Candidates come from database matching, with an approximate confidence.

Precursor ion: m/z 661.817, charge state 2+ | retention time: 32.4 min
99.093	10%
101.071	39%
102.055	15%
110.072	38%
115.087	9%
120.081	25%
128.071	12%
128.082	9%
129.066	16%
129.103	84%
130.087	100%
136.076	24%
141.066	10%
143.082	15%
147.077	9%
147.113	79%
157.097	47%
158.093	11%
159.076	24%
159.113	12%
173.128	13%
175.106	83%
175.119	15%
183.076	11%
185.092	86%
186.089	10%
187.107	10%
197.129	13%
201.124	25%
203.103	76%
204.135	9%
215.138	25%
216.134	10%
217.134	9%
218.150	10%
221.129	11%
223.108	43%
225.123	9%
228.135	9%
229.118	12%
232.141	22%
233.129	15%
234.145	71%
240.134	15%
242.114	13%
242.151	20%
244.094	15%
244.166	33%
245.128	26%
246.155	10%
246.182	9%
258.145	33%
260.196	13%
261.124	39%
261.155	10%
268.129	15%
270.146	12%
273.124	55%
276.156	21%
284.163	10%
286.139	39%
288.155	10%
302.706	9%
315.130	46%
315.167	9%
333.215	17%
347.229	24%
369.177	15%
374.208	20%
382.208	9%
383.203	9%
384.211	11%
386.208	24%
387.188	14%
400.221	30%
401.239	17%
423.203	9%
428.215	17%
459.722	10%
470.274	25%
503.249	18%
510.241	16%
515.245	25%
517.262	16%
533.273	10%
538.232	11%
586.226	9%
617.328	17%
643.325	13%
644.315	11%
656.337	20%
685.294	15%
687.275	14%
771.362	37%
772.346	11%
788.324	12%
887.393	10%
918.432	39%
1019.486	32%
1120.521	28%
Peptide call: TTTTFDGEHVSK (confident, 99%)
Mods: none
Formula: C56H87N15O22
Calculated monoisotopic mass: 1321.6150 Da
Intensity explained: 43%
Protein's organism: Caenorhabditis elegans
Residues the ladder does not order: G7-E8
Matched peaks: 130.087 y1-17, 185.092 b2-18, 129.103 y1-18, 175.106 a2, 147.113 y1, 203.103 b2, 234.145 y2, 286.139 b3-18, 918.432 y8, 110.072 imm(H), 771.362 y7, 1019.486 y9, 1120.521 y10, 120.081 imm(F), 470.274 y4, 276.156 a3, 656.337 y6, 333.215 y3, 510.241 y9^2, 102.055 imm(E), 387.188 b4-18, 216.134 y2-18, 459.722 y8^2, 423.203 GEHV internal

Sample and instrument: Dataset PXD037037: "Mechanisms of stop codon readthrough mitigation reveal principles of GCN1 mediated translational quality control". Species in the dataset: Caenorhabditis elegans and Homo sapiens. Proteolysis was carried out with trypsin. Mass spectrometer Q Exactive HF, fragmentation HCD.